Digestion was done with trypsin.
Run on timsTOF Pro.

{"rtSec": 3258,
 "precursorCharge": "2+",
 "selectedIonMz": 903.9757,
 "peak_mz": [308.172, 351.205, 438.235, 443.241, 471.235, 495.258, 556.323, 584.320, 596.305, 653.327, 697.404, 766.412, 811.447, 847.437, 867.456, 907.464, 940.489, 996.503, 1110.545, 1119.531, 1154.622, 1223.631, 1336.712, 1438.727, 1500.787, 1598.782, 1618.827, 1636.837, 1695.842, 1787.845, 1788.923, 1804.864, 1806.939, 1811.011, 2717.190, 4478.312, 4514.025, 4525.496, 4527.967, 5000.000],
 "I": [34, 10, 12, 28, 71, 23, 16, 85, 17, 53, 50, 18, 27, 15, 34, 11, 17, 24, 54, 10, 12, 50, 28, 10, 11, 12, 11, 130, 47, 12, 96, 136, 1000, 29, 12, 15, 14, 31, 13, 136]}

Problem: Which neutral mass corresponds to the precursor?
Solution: Neutral mass: 1805.937 Da; formula: (m/z − 1.00728) × 2.

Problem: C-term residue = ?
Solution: K, that is, lysine.

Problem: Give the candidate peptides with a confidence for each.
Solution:
#1 IGHYILNETLGTGSFGK: 0.99

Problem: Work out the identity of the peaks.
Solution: 308.172 (b3), 351.205 (y3), 438.235 (y4), 443.241 (a4), 471.235 (b4), 495.258 (y5), 556.323 (a5), 584.320 (b5), 596.305 (y6), 653.327 (y7), 697.404 (b6), 766.412 (y8), 811.447 (b7), 847.437 (y16++), 867.456 (y9), 940.489 (b8), 996.503 (y10), 1110.545 (y11), 1154.622 (b10), 1223.631 (y12), 1336.712 (y13), 1438.727 (b14-H2O), 1618.827 (y15-H2O), 1636.837 (y15), 1806.939 (precursor)